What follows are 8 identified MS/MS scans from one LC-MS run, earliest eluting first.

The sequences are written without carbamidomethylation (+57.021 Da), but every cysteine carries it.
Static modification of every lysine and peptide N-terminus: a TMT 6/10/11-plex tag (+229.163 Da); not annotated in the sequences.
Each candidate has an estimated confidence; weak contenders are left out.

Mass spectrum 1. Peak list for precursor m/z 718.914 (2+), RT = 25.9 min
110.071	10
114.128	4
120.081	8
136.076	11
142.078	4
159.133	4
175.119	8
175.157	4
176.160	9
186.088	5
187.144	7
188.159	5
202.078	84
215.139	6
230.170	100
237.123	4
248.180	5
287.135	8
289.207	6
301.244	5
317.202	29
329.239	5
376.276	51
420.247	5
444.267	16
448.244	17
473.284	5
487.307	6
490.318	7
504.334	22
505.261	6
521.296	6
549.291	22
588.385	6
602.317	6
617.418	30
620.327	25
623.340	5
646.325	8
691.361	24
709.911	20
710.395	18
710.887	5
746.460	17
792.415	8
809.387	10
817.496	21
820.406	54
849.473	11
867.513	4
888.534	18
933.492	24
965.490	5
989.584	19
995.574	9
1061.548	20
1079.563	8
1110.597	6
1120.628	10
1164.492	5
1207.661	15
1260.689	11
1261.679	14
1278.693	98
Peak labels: [(230.170, "cleaved tag"), (289.207, "a(1)"), (317.202, "b(1)"), (376.276, "y(1)"), (420.247, "a(2)"), (448.244, "b(2)"), (487.307, "y(2)-NH3"), (504.334, "y(2)"), (521.296, "a(3)"), (549.291, "b(3)"), (602.317, "b(4)-H2O"), (617.418, "y(3)"), (620.327, "b(4)"), (691.361, "b(5)"), (709.911, "p-H2O²⁺"), (710.395, "p-NH3²⁺"), (746.460, "y(4)"), (792.415, "a(6)"), (817.496, "y(5)"), (820.406, "b(6)"), (888.534, "y(6)"), (933.492, "b(7)"), (989.584, "y(7)"), (1061.548, "b(8)"), (1120.628, "y(8)")]
Candidate peptides:
* SMTAAELQK [0.99]
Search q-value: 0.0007

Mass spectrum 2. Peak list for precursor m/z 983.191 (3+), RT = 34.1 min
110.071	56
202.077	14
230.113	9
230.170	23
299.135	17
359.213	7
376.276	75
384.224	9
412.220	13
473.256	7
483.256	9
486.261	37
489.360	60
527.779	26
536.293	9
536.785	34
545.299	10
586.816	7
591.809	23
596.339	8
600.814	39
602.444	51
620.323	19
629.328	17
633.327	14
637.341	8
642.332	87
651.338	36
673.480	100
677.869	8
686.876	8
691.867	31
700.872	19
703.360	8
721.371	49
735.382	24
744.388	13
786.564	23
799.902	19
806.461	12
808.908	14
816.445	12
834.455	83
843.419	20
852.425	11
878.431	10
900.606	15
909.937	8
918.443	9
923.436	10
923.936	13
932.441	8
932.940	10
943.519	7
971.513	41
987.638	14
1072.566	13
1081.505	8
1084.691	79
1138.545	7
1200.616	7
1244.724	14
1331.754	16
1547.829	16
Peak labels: [(110.071, "imm. H"), (230.113, "internal TQ"), (230.170, "cleaved tag"), (299.135, "internal PSN"), (359.213, "b(1)"), (376.276, "y(1)"), (412.220, "internal PSNI"), (473.256, "b(2)"), (483.256, "internal PSNIA"), (486.261, "b(6)²⁺"), (489.360, "y(2)"), (527.779, "b(7)-H2O²⁺"), (536.785, "b(7)²⁺"), (591.809, "b(8)-H2O²⁺"), (596.339, "internal PSNIAL"), (600.814, "b(8)²⁺"), (602.444, "y(3)"), (620.323, "b(3)"), (642.332, "b(9)-H2O²⁺"), (651.338, "b(9)²⁺"), (673.480, "y(4)"), (691.867, "b(10)-H2O²⁺"), (700.872, "b(10)²⁺"), (703.360, "b(4)-H2O"), (721.371, "b(4)"), (735.382, "b(11)-H2O²⁺"), (744.388, "b(11)²⁺"), (786.564, "y(5)"), (799.902, "b(12)-H2O²⁺"), (806.461, "a(5)"), (808.908, "b(12)²⁺"), (816.445, "b(5)-H2O"), (834.455, "b(5)"), (843.419, "b(13)-H2O²⁺"), (852.425, "b(13)²⁺"), (900.606, "y(6)"), (923.436, "b(14)-H2O²⁺"), (923.936, "b(14)-NH3²⁺"), (932.441, "b(14)²⁺"), (932.940, "b(14)²⁺ M+1"), (943.519, "a(6)"), (971.513, "b(6)"), (987.638, "y(7)"), (1072.566, "b(7)"), (1081.505, "b(17)²⁺"), (1084.691, "y(8)"), (1200.616, "b(8)"), (1244.724, "y(9)"), (1331.754, "y(10)"), (1547.829, "y(12)")]
Candidate peptides:
* ENFTIHTQTVSESCPSNIALIK [0.99]
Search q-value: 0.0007

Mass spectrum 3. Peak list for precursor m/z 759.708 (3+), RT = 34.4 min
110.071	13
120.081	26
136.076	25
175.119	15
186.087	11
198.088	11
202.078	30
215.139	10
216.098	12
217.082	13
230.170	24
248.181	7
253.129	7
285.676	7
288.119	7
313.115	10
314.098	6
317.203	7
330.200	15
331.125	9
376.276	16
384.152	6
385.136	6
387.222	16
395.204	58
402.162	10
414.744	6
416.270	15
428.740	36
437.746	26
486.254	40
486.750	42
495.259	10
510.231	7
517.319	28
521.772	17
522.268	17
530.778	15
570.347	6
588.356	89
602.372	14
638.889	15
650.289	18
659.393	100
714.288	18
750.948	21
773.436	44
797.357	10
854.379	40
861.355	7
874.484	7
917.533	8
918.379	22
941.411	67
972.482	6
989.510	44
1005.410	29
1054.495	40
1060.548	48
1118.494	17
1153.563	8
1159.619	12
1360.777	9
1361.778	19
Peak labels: [(120.081, "imm. F"), (136.076, "imm. Y"), (175.119, "y(1)"), (186.087, "internal AN"), (198.088, "internal NT-H2O"), (216.098, "internal NT"), (217.082, "internal TD"), (230.170, "cleaved tag"), (288.119, "internal TDA"), (313.115, "internal NTD-H2O"), (317.203, "b(1)"), (331.125, "internal NTD"), (395.204, "y(3)"), (402.162, "internal ANTD"), (416.270, "b(2)"), (510.231, "y(4)"), (517.319, "b(3)"), (570.347, "b(4)-H2O"), (588.356, "b(4)"), (650.289, "y(6)-CH4SO"), (659.393, "b(5)"), (714.288, "y(6)"), (773.436, "b(6)"), (797.357, "y(7)-CH4SO"), (854.379, "y(8)-CH4SO"), (861.355, "y(7)"), (874.484, "b(7)"), (918.379, "y(8)"), (941.411, "y(9)-CH4SO"), (972.482, "b(8)-NH3"), (989.510, "b(8)"), (1005.410, "y(9)"), (1054.495, "y(10)-CH4SO"), (1060.548, "b(9)"), (1118.494, "y(10)"), (1153.563, "y(11)-CH4SO"), (1159.619, "b(10)")]
Candidate peptides:
* SVTAANTDAVLSGFGM[Oxidation]DGYR [0.99]
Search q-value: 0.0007

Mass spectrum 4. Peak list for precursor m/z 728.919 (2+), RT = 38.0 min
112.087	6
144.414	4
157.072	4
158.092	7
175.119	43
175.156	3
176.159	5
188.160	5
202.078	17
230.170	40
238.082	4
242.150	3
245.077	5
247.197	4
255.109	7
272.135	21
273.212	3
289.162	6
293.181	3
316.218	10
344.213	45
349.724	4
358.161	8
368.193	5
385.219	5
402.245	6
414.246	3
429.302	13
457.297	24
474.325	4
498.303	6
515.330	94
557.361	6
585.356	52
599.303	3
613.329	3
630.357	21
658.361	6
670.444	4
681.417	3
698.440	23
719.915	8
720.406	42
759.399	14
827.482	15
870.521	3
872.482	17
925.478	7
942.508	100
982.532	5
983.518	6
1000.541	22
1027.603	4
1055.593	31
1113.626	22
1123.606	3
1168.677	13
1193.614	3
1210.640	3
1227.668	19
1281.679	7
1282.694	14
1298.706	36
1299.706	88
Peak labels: [(112.087, "imm. R-NH3"), (158.092, "y(1)-NH3"), (175.119, "y(1)"), (230.170, "cleaved tag"), (242.150, "internal LQ"), (245.077, "internal ED"), (272.135, "y(2)-NH3"), (289.162, "y(2)"), (316.218, "a(1)"), (344.213, "b(1)"), (358.161, "internal IED"), (385.219, "y(3)-NH3"), (402.245, "y(3)"), (429.302, "a(2)"), (457.297, "b(2)"), (498.303, "y(4)-NH3"), (515.330, "y(4)"), (557.361, "a(3)"), (585.356, "b(3)"), (613.329, "y(5)-NH3"), (630.357, "y(5)"), (670.444, "a(4)"), (681.417, "b(4)-NH3"), (698.440, "b(4)"), (719.915, "p-H2O²⁺"), (720.406, "p-NH3²⁺"), (759.399, "y(6)"), (827.482, "b(5)"), (872.482, "y(7)"), (925.478, "b(6)-NH3"), (942.508, "b(6)"), (982.532, "y(8)-H2O"), (983.518, "y(8)-NH3"), (1000.541, "y(8)"), (1027.603, "a(7)"), (1055.593, "b(7)"), (1113.626, "y(9)"), (1168.677, "b(8)")]
Candidate peptides:
* NLQIEDLLNR [0.99]
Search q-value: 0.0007

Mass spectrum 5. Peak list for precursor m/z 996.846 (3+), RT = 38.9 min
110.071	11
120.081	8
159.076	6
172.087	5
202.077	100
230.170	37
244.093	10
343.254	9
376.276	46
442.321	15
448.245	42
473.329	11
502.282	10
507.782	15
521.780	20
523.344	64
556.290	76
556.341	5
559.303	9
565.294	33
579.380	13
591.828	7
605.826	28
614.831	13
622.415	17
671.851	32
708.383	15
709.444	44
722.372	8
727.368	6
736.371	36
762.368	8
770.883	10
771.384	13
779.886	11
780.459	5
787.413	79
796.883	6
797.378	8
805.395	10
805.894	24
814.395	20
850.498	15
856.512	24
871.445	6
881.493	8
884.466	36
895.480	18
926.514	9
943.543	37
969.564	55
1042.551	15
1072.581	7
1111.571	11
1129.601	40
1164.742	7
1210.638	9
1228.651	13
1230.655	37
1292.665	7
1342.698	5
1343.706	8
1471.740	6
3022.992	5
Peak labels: [(110.071, "imm. H"), (120.081, "imm. F"), (159.076, "internal TG"), (230.170, "cleaved tag"), (244.093, "internal NE"), (343.254, "b(1)"), (376.276, "y(1)"), (442.321, "b(2)"), (448.245, "b(6)²⁺"), (521.780, "b(7)²⁺"), (523.344, "y(2)"), (556.290, "b(8)-H2O²⁺"), (565.294, "b(8)²⁺"), (579.380, "b(3)"), (605.826, "b(9)-H2O²⁺"), (614.831, "b(9)²⁺"), (622.415, "y(3)"), (671.851, "b(10)²⁺"), (709.444, "y(4)"), (727.368, "b(11)-H2O²⁺"), (736.371, "b(11)²⁺"), (770.883, "b(12)-H2O²⁺"), (771.384, "b(12)-H2O²⁺ M+1"), (779.886, "b(12)²⁺"), (780.459, "b(5)"), (814.395, "b(13)-H2O²⁺"), (856.512, "y(5)"), (895.480, "b(6)"), (926.514, "y(6)-NH3"), (943.543, "y(6)"), (1042.551, "b(7)"), (1072.581, "y(7)"), (1111.571, "b(8)-H2O"), (1210.638, "b(9)-H2O"), (1228.651, "b(9)"), (1230.655, "y(9)"), (1342.698, "b(10)"), (1343.706, "b(10) M+1"), (1471.740, "b(11)")]
Candidate peptides:
* IVHSNDFSVNESSLTGESFSVFK [0.99]
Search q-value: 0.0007

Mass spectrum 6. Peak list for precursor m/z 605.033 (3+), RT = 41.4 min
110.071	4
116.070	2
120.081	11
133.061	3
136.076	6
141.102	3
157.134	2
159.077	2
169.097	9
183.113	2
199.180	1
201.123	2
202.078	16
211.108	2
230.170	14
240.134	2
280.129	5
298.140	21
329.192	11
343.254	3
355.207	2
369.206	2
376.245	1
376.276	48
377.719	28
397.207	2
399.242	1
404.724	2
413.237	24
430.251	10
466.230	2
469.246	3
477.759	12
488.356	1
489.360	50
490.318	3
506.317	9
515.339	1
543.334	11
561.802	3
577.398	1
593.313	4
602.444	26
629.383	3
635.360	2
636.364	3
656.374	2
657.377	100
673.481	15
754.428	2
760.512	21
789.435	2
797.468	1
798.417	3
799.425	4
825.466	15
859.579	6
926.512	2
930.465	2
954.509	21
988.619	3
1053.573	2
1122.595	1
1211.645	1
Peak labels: [(141.102, "internal PA-CO"), (159.077, "internal SA"), (169.097, "internal PA"), (230.170, "cleaved tag"), (280.129, "internal PAE-H2O"), (298.140, "internal PAE"), (376.276, "y(1)"), (397.207, "internal PAEV"), (430.251, "b(2)"), (489.360, "y(2)"), (515.339, "a(3)"), (543.334, "b(3)"), (602.444, "y(3)"), (629.383, "a(4)"), (657.377, "b(4)"), (673.481, "y(4)"), (754.428, "b(5)"), (760.512, "y(5)"), (797.468, "a(6)"), (825.466, "b(6)"), (859.579, "y(6)"), (926.512, "a(7)"), (954.509, "b(7)"), (988.619, "y(7)"), (1053.573, "b(8)"), (1122.595, "b(9)-H2O"), (1211.645, "b(10)")]
Candidate peptides:
* AEINPAEVSAILK [0.99]
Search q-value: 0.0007

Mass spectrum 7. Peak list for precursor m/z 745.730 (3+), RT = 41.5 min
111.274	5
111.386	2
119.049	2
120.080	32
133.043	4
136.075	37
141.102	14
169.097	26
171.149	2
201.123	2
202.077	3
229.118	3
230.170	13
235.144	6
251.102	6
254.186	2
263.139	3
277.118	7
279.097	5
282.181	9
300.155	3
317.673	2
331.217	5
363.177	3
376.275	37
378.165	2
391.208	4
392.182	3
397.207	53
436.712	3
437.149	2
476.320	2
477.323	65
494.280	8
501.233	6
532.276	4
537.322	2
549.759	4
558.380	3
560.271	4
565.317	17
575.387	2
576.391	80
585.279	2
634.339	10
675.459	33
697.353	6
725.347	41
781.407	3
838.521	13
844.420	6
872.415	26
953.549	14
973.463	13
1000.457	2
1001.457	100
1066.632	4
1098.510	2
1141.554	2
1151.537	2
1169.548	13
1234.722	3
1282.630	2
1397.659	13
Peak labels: [(120.080, "imm. F"), (133.043, "imm. C(cam)"), (136.075, "imm. Y"), (141.102, "internal PA-CO"), (169.097, "internal PA"), (201.123, "internal VT"), (229.118, "internal LD"), (230.170, "cleaved tag"), (235.144, "internal YV-CO"), (251.102, "internal DY-CO"), (263.139, "internal YV"), (277.118, "internal FE"), (279.097, "internal DY"), (282.181, "internal PAL"), (300.155, "internal ALD"), (331.217, "b(1)"), (376.275, "y(1)"), (378.165, "internal DYV"), (392.182, "internal LDY"), (397.207, "internal PALD"), (437.149, "internal CFE"), (477.323, "y(2)"), (494.280, "b(2)"), (537.322, "a(3)"), (558.380, "y(3)-H2O"), (560.271, "internal PALDY"), (565.317, "b(3)"), (576.391, "y(3)"), (675.459, "y(4)"), (697.353, "a(4)"), (725.347, "b(4)"), (838.521, "y(5)"), (844.420, "a(5)"), (872.415, "b(5)"), (953.549, "y(6)"), (973.463, "a(6)"), (1001.457, "b(6)"), (1066.632, "y(7)"), (1098.510, "b(7)"), (1141.554, "a(8)"), (1151.537, "b(8)-H2O"), (1169.548, "b(8)"), (1234.722, "y(9)"), (1282.630, "b(9)"), (1397.659, "b(10)")]
Candidate peptides:
* TYACFEPALDYVVTK [0.99]
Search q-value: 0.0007

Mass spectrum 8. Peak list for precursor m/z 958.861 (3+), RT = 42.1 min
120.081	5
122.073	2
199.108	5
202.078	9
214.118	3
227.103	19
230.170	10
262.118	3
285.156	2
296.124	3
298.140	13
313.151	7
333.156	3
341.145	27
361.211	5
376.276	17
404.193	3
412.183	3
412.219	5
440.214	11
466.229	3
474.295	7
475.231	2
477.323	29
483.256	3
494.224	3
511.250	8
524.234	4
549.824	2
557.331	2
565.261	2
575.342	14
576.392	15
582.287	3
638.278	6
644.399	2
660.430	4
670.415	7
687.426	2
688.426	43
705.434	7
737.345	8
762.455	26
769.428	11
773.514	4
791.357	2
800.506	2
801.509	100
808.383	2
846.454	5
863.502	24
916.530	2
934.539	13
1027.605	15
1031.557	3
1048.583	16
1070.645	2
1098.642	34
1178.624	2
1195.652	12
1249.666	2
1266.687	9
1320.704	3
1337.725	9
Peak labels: [(120.081, "imm. F"), (199.108, "internal PE-CO"), (214.118, "internal NV"), (227.103, "internal PE"), (230.170, "cleaved tag"), (262.118, "internal FN"), (285.156, "internal NVA"), (298.140, "internal PEA"), (333.156, "internal AFN"), (341.145, "internal PEN"), (361.211, "b(1)"), (376.276, "y(1)"), (404.193, "internal AAFN"), (412.183, "internal APEN"), (440.214, "internal PENV"), (474.295, "b(2)"), (477.323, "y(2)"), (511.250, "internal PENVA"), (524.234, "internal PEAPE"), (557.331, "b(3)-H2O"), (575.342, "b(3)"), (576.392, "y(3)"), (582.287, "internal PENVAA"), (638.278, "internal PEAPEN"), (660.430, "a(4)"), (670.415, "b(4)-H2O"), (687.426, "y(4)-H2O"), (688.426, "b(4)"), (705.434, "y(4)"), (762.455, "y(5)"), (773.514, "a(5)"), (801.509, "b(5)"), (863.502, "y(6)"), (916.530, "y(7)-H2O"), (934.539, "y(7)"), (1027.605, "b(7)"), (1031.557, "y(8)-NH3"), (1048.583, "y(8)"), (1070.645, "a(8)"), (1098.642, "b(8)"), (1178.624, "y(9)-NH3"), (1195.652, "y(9)"), (1249.666, "y(10)-NH3"), (1266.687, "y(10)"), (1320.704, "y(11)-NH3"), (1337.725, "y(11)")]
Candidate peptides:
* MITIIPEAPENVAAFNATGEVTK [0.99]
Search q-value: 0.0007

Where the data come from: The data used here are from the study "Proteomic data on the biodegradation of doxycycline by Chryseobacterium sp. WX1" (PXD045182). Sample source (organism): Chryseobacterium sp. P567. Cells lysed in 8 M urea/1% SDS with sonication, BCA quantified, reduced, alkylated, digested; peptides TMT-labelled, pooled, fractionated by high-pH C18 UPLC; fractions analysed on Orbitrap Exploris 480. Peptides were produced with trypsin as the protease. Mass spectrometer Orbitrap Exploris 480, fragmentation HCD.